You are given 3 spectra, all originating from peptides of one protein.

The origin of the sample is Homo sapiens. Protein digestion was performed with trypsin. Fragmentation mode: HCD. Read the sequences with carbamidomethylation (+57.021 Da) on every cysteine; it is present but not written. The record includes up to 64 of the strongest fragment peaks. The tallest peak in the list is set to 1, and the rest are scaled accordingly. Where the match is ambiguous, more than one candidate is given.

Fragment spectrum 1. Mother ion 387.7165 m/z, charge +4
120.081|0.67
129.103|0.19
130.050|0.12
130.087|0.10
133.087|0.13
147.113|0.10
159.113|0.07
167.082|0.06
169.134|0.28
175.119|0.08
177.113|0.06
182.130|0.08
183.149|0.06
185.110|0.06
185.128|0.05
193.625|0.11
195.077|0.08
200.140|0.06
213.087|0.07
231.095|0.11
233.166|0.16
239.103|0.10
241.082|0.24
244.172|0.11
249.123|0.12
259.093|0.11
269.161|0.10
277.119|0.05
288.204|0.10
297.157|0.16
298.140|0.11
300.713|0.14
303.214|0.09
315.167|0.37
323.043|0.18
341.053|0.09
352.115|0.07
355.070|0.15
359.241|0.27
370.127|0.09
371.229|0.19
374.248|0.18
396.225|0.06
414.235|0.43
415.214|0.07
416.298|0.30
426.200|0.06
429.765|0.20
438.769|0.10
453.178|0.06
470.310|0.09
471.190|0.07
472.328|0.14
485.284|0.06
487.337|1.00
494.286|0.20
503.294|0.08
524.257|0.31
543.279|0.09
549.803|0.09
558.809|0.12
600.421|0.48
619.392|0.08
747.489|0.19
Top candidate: KADVEEEFLALRK
How sure: near certain
Other candidates: none
Ions assigned: 120.08 [immonium F], 129.10 [y1-18], 130.09 [y1-17], 147.11 [y1], 182.13 [b2-18], 185.13 [int LA], 200.14 [b2], 241.08 [int EE-18], 244.17 [y4^2+], 249.12 [int EF-28], 259.09 [int EE], 277.12 [int EF], 297.16 [b3-18], 298.14 [b3-17], 300.71 [y5^2+], 303.21 [y2], 315.17 [b3], 374.25 [y6^2+], 396.23 [b4-18], 414.24 [b4], 416.30 [y3], 429.77 [y7-18^2+], 438.77 [y7^2+], 470.31 [y4-17], 487.34 [y4], 494.29 [y8-18^2+], 503.29 [y8^2+], 543.28 [b5], 558.81 [y9-18^2+], 600.42 [y5], 747.49 [y6]

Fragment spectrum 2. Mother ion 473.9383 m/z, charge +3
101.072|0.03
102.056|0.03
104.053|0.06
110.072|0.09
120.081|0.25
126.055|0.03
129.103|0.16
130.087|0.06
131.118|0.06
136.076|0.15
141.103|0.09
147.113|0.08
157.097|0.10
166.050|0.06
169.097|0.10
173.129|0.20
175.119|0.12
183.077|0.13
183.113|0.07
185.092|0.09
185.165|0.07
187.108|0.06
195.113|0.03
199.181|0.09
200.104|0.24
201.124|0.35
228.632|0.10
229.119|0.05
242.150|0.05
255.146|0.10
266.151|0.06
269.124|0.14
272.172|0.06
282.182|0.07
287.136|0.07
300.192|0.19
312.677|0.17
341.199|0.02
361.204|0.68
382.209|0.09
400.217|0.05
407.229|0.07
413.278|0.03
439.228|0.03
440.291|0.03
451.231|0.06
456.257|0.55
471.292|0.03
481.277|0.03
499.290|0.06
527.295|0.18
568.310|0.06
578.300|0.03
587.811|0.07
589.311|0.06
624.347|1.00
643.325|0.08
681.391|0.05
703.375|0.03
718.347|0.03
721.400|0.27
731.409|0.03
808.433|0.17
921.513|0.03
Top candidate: AQSLVISPPAPSPR
How sure: near certain
Other candidates: none
Ions assigned: 101.07 [immonium Q], 141.10 [int PA-28], 157.10 [int SP-28], 169.10 [int PA], 173.13 [int SL-28], 175.12 [y1], 183.08 [b2-17], 183.11 [int SL-18], 185.09 [int SP], 195.11 [int PP], 200.10 [b2], 201.12 [int SL], 228.63 [y4^2+], 255.15 [y2-17], 266.15 [int PPA], 269.12 [b3-18], 272.17 [y2], 282.18 [int SLV-18], 287.14 [b3], 300.19 [int SLV], 312.68 [y6^2+], 361.20 [y7^2+], 382.21 [b4-18], 400.22 [b4], 413.28 [int SLVI], 439.23 [y4-17], 456.26 [y4], 471.29 [a5], 481.28 [b5-18], 499.29 [b5], 527.30 [y5], 624.35 [y6], 681.39 [b7-18], 721.40 [y7], 808.43 [y8], 921.51 [y9]

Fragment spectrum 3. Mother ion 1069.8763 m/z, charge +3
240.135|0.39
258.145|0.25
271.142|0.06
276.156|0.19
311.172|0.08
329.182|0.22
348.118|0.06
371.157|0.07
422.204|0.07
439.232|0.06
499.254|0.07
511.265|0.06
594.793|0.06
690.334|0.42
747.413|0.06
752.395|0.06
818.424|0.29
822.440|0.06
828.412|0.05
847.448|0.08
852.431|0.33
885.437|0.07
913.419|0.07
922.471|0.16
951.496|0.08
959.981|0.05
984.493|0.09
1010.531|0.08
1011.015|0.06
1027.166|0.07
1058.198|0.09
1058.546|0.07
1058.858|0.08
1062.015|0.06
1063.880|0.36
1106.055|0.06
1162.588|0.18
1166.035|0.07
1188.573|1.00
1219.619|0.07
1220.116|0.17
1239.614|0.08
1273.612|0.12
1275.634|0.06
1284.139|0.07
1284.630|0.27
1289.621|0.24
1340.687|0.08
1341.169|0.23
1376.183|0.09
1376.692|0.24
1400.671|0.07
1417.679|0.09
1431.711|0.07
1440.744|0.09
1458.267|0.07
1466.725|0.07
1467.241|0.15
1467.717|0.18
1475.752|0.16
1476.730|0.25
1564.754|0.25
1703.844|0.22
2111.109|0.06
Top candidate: EKAQALEDLAGFKELFQTPGTDKPTTDEK
How sure: near certain
Other candidates: none
Ions assigned: 240.14 [b2-18], 258.15 [b2], 271.14 [int AQA], 276.16 [y2], 311.17 [b3-18], 329.18 [b3], 371.16 [int PGTD], 439.23 [b4-18], 499.25 [int PGTDK], 594.79 [y11^2+], 690.33 [y6], 752.40 [b7-18], 818.42 [y7], 822.44 [b15^2+], 885.44 [b8], 951.50 [b17-17^2+], 959.98 [b17^2+], 1010.53 [b18^2+], 1063.88 [parent-18^3+], 1188.57 [y11], 1219.62 [y22^2+], 1220.12 [y22^2+ iso1], 1275.63 [y23-17^2+], 1284.14 [y23^2+], 1289.62 [y12], 1340.69 [y24^2+], 1376.18 [y25^2+], 1376.69 [y25^2+ iso1], 1400.67 [y13-17], 1417.68 [y13], 1431.71 [y26-17^2+], 1466.73 [b27^2+], 1467.24 [y27-17^2+], 1475.75 [y27^2+], 1564.75 [y14]

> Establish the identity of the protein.
Proliferation marker protein Ki-67 (MKI67, P46013).